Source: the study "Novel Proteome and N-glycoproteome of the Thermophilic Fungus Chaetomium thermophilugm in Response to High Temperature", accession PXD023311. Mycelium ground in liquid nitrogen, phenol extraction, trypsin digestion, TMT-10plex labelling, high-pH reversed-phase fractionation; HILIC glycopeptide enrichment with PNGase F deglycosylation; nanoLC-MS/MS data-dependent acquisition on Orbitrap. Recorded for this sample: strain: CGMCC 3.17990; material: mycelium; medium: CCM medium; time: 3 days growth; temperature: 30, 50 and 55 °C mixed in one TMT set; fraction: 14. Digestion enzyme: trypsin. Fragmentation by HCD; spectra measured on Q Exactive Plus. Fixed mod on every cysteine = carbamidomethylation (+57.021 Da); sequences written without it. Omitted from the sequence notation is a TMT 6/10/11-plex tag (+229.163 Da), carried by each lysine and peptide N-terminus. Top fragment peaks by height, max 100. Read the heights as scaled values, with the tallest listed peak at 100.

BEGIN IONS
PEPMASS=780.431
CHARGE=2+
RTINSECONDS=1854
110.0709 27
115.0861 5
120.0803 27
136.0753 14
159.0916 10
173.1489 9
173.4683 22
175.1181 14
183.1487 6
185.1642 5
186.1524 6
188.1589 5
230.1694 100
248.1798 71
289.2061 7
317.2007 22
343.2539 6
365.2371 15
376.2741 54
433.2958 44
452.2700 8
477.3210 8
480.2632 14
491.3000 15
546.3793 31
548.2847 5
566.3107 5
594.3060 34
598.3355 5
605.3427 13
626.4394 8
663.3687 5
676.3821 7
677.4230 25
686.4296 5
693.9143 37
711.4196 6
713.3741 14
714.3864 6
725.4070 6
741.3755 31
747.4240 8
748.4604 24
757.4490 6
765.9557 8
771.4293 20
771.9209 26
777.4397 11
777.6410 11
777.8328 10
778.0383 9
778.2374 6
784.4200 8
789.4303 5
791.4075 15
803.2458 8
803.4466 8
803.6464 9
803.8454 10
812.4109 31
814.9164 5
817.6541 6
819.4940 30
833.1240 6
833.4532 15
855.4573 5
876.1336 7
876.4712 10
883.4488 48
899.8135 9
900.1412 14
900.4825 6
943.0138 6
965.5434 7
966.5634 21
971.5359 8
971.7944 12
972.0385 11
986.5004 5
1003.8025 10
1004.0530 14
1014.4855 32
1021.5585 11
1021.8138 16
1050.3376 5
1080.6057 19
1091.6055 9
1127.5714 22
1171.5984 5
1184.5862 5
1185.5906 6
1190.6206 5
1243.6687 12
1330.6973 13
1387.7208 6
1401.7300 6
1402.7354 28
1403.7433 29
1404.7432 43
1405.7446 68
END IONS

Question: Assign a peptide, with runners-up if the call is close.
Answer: SYNFAAMLGK
Chance of being right: 0.99
Next best: none found

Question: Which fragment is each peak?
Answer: 120.0803 is immonium F | 136.0753 is immonium Y | 230.1694 is whole tag | 289.2061 is a1 | 317.2007 is b1 | 376.2741 is y1 | 433.2958 is y2 | 452.2700 is a2 | 480.2632 is b2 | 546.3793 is y3 | 566.3107 is a3 | 594.3060 is b3 | 677.4230 is y4 | 741.3755 is b4 | 748.4604 is y5 | 771.4293 is parent-H2O^2 | 771.9209 is parent-NH3^2 | 784.4200 is a5 | 812.4109 is b5 | 819.4940 is y6 | 855.4573 is a6 | 883.4488 is b6 | 966.5634 is y7 | 1014.4855 is b7 | 1080.6057 is y8 | 1127.5714 is b8 | 1184.5862 is b9 | 1185.5906 is b9 iso1 | 1243.6687 is y9

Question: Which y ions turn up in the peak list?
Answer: y1, y2, y3, y4, y5, y6, y7, y8 and y9.

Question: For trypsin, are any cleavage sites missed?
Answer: None were missed.

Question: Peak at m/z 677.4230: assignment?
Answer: At m/z 677.4230: y4, corresponding to the last 4 residues (MLGK), charge 1+.